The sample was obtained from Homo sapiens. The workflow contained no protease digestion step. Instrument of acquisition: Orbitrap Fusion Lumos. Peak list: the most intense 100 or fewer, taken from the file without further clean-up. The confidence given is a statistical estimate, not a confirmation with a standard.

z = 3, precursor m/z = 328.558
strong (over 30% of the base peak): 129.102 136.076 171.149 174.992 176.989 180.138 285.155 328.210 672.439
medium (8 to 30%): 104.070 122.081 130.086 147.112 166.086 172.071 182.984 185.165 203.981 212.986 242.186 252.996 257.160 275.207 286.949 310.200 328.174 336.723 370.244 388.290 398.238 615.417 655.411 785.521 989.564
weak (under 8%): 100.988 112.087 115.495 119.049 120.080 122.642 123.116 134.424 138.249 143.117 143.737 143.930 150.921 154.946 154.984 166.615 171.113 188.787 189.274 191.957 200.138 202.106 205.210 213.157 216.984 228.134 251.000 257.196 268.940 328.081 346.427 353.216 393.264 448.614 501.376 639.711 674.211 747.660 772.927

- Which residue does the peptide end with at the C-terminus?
  Lysine (K)

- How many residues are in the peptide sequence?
  Its length is 9 residues.

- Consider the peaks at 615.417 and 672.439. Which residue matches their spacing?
  The difference is 57.022, which corresponds to glycine (G), residue mass 57.021.

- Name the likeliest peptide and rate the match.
  VVLGNIIKK
Confidence: 99%
Other candidates: none

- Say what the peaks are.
  672.439 (y6+); 285.155 (int. LGN); 171.149 (a2+); 129.102 (y1-H2O+); 275.207 (y2+); 388.290 (y3+); 785.521 (y7+); 398.238 (int. LGNI); 147.112 (y1+); 615.417 (y5+); 336.723 (y6++); 130.086 (y1-NH3+); 655.411 (y6-NH3+); 501.376 (y4+); 257.196 (y2-H2O+); 393.264 (y7++)

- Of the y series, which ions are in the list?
  y1, y2, y3, y4, y5, y6 and y7.